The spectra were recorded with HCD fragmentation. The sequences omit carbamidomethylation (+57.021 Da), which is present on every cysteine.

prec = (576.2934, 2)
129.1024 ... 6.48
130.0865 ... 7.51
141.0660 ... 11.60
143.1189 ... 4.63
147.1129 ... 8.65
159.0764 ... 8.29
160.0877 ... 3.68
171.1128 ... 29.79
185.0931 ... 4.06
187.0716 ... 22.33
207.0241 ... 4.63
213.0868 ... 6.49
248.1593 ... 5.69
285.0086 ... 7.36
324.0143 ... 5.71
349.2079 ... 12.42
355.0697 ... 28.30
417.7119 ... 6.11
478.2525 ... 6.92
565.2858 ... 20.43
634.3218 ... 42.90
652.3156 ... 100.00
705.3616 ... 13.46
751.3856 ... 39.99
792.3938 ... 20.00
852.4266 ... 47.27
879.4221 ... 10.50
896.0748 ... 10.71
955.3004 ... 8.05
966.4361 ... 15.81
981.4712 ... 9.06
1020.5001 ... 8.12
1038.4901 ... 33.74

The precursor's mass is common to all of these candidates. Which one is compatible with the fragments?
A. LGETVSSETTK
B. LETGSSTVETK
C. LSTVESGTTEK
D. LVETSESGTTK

LGETVSSETTK, choice A. Count of matched b and y ions: 11 for A, 4 for B, 3 for C and 4 for D.

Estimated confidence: very strong
Fragment assignments: 147.1129 -> y1; 248.1593 -> y2; 349.2079 -> y3; 478.2525 -> y4; 565.2858 -> y5; 652.3156 -> y6; 751.3856 -> y7; 852.4266 -> y8; 981.4712 -> y9; 1038.4901 -> y10; 171.1128 -> b2; 129.1024 -> y1-H2O; 130.0865 -> y1-NH3; 417.7119 -> y8-H2O++; 1020.5001 -> y10-H2O; 143.1189 -> a2; 159.0764 -> internal-GE-CO; 187.0716 -> internal-GE